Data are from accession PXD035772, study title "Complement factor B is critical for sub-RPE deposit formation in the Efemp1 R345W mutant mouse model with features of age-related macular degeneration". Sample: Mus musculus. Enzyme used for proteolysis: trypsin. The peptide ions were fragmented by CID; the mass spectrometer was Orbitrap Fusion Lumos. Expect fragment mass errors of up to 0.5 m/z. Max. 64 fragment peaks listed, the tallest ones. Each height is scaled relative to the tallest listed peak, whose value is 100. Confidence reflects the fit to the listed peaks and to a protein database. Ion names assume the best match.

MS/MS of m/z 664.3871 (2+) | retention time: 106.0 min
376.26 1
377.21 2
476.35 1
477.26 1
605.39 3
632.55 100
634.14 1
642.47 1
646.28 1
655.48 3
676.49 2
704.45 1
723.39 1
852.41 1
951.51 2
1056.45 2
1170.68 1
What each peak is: 376.26 y1+ +K[TMT6plex], 377.21 b1+ +[TMT6plex]-F, 605.39 b3+ +VE, 704.45 b4+ +V, 655.48 precursor-H2O++
Putative peptide: [TMT6plex]-FVEVM[Oxidation]TK[TMT6plex]
Confidence in the match: 0.90
Bonds covered: 4 of 6; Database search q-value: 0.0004; Species: Mus musculus; Observed mass: 1326.760 Da